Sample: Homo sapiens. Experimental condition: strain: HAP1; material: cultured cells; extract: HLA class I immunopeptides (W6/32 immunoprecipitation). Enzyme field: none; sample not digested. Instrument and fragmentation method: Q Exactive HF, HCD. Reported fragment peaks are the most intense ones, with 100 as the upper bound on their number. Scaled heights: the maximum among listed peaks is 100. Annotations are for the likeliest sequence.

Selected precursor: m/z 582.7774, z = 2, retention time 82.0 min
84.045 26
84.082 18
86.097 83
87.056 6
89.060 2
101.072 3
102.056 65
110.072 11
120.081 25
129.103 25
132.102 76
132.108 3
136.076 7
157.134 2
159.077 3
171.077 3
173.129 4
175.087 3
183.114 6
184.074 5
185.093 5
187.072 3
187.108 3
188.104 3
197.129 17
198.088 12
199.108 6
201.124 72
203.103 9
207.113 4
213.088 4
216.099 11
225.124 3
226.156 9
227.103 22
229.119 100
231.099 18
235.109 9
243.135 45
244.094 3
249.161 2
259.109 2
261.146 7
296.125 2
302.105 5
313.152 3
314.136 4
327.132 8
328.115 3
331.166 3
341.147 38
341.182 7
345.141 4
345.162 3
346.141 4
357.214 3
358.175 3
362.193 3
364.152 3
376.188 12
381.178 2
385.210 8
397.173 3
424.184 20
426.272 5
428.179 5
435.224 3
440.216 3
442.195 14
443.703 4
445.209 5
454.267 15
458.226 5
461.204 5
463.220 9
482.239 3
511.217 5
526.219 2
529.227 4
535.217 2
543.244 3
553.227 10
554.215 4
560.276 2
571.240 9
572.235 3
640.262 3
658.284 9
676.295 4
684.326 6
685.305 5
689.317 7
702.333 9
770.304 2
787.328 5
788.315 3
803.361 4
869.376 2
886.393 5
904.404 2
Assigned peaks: {"84.05": "E-H2O immonium", "86.10": "L/I immonium", "87.06": "N immonium", "102.06": "E immonium", "120.08": "F immonium", "132.10": "y1", "185.09": "internal SP", "188.10": "internal NT-CO", "198.09": "internal NT-H2O", "199.11": "internal PE-CO", "201.12": "a2", "203.10": "internal TE-CO", "207.11": "internal FS-CO", "213.09": "internal TE-H2O", "216.10": "internal NT", "227.10": "internal PE", "229.12": "b2", "231.10": "internal TE", "235.11": "internal FS", "243.14": "y2-H2O", "244.09": "internal EN", "261.15": "y2", "296.13": "internal SPE-H2O", "314.14": "internal SPE", "327.13": "internal ENT-H2O", "341.15": "internal PEN", "345.14": "internal ENT", "346.14": "internal EFS-H2O", "358.18": "b3-H2O", "362.19": "y3", "364.15": "internal EFS", "376.19": "b3", "428.18": "internal SPEN", "435.22": "a4", "442.20": "internal PENT", "445.21": "b4-H2O", "458.23": "y4-H2O", "461.20": "internal EFSP", "463.22": "b4", "560.28": "b5", "571.24": "internal PENTE", "684.33": "y6-H2O", "685.31": "y6-NH3", "689.32": "b6", "702.33": "y6", "803.36": "b7", "886.39": "b8-H2O", "904.40": "b8"}
Proposed sequence: VEFSPENTEL
Probability correct: 99%
Alternatives: none
PTMs: none | Formula: C51H77N11O20 | Monoisotopic mass: 1163.5346 Da | Matched intensity: 73% | Taxon: Homo sapiens | Measured neutral mass: 1163.540 Da | Order not shown by the fragments: V1-E2